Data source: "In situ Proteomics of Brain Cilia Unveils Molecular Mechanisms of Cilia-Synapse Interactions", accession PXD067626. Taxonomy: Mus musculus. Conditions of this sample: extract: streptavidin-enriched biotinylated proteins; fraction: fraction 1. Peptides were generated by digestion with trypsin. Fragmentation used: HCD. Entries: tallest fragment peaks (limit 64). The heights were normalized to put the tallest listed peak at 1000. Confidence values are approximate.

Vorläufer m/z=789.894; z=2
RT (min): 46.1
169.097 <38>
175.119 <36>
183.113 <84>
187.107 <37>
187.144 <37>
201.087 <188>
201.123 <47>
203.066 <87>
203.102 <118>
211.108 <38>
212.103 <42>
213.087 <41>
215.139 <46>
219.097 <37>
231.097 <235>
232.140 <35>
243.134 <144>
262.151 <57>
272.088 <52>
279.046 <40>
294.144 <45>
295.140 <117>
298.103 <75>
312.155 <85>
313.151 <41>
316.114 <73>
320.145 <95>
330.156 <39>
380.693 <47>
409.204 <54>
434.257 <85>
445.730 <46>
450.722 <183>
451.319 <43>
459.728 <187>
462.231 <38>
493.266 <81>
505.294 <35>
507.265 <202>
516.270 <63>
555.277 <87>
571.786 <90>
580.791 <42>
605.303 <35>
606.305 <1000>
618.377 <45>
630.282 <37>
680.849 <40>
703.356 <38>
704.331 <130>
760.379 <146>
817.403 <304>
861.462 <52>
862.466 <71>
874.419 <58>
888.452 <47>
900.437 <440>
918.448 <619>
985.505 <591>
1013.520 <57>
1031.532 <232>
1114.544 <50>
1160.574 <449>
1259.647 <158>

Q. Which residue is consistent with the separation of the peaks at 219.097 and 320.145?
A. Between the peaks lies a gap of 101.048, matching threonine (T), for which the residue mass is 101.048.

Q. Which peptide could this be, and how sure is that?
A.
1. (+304.21)-EGDPGGTLEVTEA | 0.99

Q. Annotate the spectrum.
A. 183.113 VT-H2O internal, 187.144 TL-CO internal, 201.087 y2-H2O, 201.123 VT internal, 203.102 TE-CO internal, 212.103 PGG internal, 213.087 DP internal, 215.139 TL internal, 219.097 y2, 231.097 TE internal, 243.134 LE internal, 313.151 PGGT internal, 320.145 y3, 434.257 b1, 555.277 PGGTLE internal, 606.305 b3, 703.356 b4, 760.379 b5, 817.403 b6, 900.437 b7-H2O, 918.448 b7, 1013.520 b8-H2O, 1031.532 b8, 1160.574 b9, 1259.647 b10

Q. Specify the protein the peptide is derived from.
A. Gamma-tubulin complex component 3 (Tubgcp3, P58854), residues 234 to 246.